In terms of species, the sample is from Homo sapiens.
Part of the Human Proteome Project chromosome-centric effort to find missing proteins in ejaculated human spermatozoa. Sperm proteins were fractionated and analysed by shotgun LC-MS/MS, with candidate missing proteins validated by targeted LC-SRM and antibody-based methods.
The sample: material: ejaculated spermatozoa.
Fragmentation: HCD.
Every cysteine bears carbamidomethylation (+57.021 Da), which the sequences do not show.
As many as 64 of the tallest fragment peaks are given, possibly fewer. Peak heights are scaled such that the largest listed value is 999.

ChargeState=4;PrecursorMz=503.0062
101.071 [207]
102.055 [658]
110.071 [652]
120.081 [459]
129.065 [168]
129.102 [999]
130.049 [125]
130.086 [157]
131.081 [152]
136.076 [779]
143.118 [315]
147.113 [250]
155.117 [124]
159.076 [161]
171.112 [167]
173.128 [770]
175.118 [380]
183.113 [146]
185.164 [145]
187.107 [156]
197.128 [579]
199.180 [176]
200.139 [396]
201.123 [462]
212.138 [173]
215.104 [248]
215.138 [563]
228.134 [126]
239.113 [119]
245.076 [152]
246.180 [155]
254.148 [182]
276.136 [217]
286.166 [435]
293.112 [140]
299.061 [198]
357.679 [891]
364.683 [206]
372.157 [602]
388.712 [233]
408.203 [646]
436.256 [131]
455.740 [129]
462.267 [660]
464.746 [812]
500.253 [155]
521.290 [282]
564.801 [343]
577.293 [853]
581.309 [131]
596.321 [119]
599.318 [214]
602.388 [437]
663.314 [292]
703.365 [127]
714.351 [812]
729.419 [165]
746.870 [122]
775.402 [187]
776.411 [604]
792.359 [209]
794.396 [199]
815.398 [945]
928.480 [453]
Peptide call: EIM(ox)KYEASILTHDSSIR [0.99]
Modifications: oxidation on M3 | Monoisotopic mass: 2007.9935 Da | Matched intensity: 60% | Backbone bonds with an ion: 8 of 16 | From protein: Fibrinogen gamma chain (FGG, P02679) | Location: 118-134 | Taxon: Homo sapiens
Peak annotations: 175.118 is y1+, 462.267 is y4+, 577.293 is y5+, 714.351 is y6+, 357.679 is y6++, 815.398 is y7+, 408.203 is y7++, 928.480 is y8+, 464.746 is y8++, 521.290 is y9++, 564.801 is y10++, 455.740 is y8-H2O++, 372.157 is b3-H2O+, 500.253 is b4-H2O+, 663.314 is b5-H2O+, 792.359 is b6-H2O+, 102.055 is a1+, 215.138 is a2+, 131.081 is int(AS-CO), 159.076 is int(AS), 173.128 is int(SI-CO), 183.113 is int(SI-H2O), 201.123 is int(SI), 239.113 is int(TH), 276.136 is int(M(ox)K), 293.112 is int(YE), 110.071 is imm. H, 136.076 is imm. Y